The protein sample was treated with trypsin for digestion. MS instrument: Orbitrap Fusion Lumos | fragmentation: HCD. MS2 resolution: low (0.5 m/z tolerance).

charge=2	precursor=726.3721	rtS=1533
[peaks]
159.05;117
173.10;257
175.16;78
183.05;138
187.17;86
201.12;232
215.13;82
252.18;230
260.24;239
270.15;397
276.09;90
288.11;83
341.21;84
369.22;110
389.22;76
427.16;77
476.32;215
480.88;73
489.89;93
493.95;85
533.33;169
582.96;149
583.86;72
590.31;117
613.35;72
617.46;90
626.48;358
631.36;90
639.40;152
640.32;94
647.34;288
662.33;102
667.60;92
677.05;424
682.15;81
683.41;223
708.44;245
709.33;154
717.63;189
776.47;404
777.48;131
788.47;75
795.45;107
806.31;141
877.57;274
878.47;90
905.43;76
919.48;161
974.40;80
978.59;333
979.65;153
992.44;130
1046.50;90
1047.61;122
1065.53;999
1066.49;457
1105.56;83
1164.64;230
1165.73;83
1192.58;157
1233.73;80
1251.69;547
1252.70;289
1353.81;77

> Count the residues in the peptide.
13 residues in total.

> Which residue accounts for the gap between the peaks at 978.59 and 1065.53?
The spacing of 86.94 matches serine (S), whose residue mass is 87.03.

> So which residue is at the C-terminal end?
That is lysine (K).

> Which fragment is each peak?
y9 = 1065.53 | y11 = 1251.69 | y9 13C = 1066.49 | y12(2+) = 677.05 | y6 = 776.47 | b3-H2O = 270.15 | y11(2+) = 626.48 | y8 = 978.59 | y11 13C = 1252.70 | y7 = 877.57 | a2 = 173.10 | y2 or a3 = 260.24 | b2 = 201.12 | y10 = 1164.64 | y4 = 476.32 | parent-H2O(2+) = 717.63 | y9(2+) = 533.33 | b11 = 1192.58 | y8 13C = 979.65 | y5 = 639.40 | y10(2+) = 582.96 | y6 13C = 777.48 | b4-H2O = 369.22 | b8-H2O = 795.45 | y8(2+) = 489.89 | y11-H2O(2+) = 617.46 | y7 13C = 878.47 | b3 = 288.11 | y10 13C = 1165.73 | y11-H2O = 1233.73 | y3 = 389.22 | y8-H2O(2+) = 480.88

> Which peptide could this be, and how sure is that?
VTSVSTTHYSELK (confidence 99%)

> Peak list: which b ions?
b2, b3 and b11.